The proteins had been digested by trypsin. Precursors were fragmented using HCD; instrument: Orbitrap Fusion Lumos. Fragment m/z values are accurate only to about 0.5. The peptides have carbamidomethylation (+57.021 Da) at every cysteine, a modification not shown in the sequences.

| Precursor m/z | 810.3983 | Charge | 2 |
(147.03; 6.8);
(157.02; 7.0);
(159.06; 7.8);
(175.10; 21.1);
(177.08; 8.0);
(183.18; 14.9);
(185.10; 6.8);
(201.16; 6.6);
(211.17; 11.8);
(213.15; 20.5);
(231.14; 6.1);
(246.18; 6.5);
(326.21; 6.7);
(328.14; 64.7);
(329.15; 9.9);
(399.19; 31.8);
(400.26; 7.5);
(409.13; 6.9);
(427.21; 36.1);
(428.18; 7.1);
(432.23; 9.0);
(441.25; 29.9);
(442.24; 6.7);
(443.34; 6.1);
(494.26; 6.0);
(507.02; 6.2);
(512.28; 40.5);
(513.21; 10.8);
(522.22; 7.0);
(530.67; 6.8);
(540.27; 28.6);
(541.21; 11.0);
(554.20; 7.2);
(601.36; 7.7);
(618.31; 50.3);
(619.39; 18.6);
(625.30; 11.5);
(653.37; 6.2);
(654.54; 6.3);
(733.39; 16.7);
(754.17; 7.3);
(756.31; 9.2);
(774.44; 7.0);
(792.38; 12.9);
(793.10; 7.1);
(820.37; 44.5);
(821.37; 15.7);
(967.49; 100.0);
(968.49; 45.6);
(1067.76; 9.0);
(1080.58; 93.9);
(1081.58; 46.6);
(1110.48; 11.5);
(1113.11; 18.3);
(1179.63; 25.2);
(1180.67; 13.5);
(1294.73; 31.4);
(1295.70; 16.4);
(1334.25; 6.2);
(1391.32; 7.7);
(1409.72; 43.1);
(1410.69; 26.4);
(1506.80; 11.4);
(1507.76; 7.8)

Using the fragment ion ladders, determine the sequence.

Precursor: m/z 810.3983; charge: 2+; neutral mass: 1618.782 Da.

The y ions, taken from the C-terminus, build up from water plus a proton (19.018):
y1 175.10: +156.08 = R
y2 246.18: +71.08 = A
y3 432.23: +186.05 = W
y4 618.31: +186.08 = W
y5 733.39: +115.08 = D
y6 820.37: +86.98 = S
y7 967.49: +147.12 = F
y8 1080.58: +113.09 = L/I
y9 1179.63: +99.05 = V
y10 1294.73: +115.10 = D
y11 1409.72: +114.99 = D
y12 1506.80: +97.08 = P
Last y ion to whole peptide (MH+): 112.99 = L/I

b fragments, read from the N-terminus, starting with one proton (1.007):
b2 211.17: +210.16 = a mass that would fit L/I + P
b3 326.21: +115.04 = D
b4 441.25: +115.04 = D
b5 540.27: +99.02 = V
b6 653.37: +113.10 = L/I

We match the spectrum to LPDDVLFSDWWAR, calculated mass 1618.778 Da. The masses do not tell L from I, so that choice is not read from the ladders.

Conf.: 0.99
Fragment assignments: 175.10 (y1); 246.18 (y2); 432.23 (y3); 618.31 (y4); 733.39 (y5); 820.37 (y6); 967.49 (y7); 1080.58 (y8); 1179.63 (y9); 1294.73 (y10); 1409.72 (y11); 1506.80 (y12); 754.17 (y12++); 211.17 (b2); 326.21 (b3); 441.25 (b4); 540.27 (b5); 653.37 (b6); 601.36 (y4-NH3); 522.22 (b5-H2O); 183.18 (a2); 512.28 (a5); 159.06 (imm(W)); 442.24 (b4 iso1); 541.21 (b5 iso1); 619.39 (y4 iso1); 821.37 (y6 iso1); 968.49 (y7 iso1); 1081.58 (y8 iso1); 1180.67 (y9 iso1); 1295.70 (y10 iso1); 1410.69 (y11 iso1); 1507.76 (y12 iso1)